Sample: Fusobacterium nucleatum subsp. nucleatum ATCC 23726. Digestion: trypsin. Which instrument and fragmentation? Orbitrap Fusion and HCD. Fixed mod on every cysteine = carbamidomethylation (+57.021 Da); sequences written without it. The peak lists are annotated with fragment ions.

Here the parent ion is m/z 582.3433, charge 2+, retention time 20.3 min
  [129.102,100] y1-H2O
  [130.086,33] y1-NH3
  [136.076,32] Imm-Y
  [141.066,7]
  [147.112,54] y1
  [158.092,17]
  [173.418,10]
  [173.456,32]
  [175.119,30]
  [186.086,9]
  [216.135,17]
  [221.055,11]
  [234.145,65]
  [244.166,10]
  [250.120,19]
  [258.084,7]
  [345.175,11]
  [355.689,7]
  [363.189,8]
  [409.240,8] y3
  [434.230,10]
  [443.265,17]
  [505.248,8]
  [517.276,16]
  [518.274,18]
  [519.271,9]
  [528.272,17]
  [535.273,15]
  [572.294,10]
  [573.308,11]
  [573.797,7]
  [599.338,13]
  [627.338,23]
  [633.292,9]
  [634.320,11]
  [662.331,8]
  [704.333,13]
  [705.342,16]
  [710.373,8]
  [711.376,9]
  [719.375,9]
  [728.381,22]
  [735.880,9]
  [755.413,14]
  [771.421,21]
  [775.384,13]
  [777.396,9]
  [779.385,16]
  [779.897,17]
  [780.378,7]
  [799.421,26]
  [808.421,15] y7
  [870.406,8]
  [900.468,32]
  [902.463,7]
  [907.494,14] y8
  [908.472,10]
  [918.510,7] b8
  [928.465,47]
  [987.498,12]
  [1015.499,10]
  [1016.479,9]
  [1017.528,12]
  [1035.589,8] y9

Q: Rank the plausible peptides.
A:
1. KKVNVADYVK - 99%

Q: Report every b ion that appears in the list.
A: b8.